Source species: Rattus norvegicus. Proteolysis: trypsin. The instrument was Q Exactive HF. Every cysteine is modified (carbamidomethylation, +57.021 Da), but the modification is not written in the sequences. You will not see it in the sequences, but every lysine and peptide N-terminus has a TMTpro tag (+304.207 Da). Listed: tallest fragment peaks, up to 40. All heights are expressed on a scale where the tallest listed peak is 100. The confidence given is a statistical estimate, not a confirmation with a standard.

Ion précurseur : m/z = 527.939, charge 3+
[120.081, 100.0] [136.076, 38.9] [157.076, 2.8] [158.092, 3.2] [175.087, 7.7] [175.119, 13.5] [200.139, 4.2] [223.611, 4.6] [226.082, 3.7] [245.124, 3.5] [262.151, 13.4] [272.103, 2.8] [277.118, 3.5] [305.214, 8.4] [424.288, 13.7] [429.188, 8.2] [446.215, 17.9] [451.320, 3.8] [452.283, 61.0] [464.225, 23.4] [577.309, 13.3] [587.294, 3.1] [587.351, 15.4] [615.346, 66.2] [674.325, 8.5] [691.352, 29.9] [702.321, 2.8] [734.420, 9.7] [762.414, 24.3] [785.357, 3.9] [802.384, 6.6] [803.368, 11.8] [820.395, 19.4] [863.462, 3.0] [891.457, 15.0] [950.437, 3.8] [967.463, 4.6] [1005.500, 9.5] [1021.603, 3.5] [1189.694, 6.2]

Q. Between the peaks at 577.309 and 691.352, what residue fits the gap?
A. The residue mass of asparagine (N) is 114.043, which matches the gap of 114.043.

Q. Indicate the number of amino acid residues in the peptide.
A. 9 residues.

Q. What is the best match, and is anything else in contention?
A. FYFENLW[+15.9949]SR 90%

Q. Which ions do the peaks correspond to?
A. [(120.08, "imm F"), (136.08, "imm Y"), (158.09, "y(1)-NH3"), (175.12, "y(1)"), (223.61, "y(3)-H2O(2+)"), (245.12, "y(2)-NH3"), (262.15, "y(2)"), (277.12, "int(FE)"), (305.21, "tag ion"), (424.29, "a(1)"), (446.22, "y(3)-H2O"), (452.28, "b(1)"), (464.23, "y(3)"), (577.31, "y(4)"), (587.35, "a(2)"), (615.35, "b(2)"), (674.33, "y(5)-NH3"), (691.35, "y(5)"), (734.42, "a(3)"), (762.41, "b(3)"), (802.38, "y(6)-H2O"), (803.37, "y(6)-NH3"), (820.40, "y(6)"), (863.46, "a(4)"), (891.46, "b(4)"), (950.44, "y(7)-NH3"), (967.46, "y(7)"), (1005.50, "b(5)")]

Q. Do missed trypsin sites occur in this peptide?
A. No site was missed.

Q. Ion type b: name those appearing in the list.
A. b1, b2, b3, b4 and b5.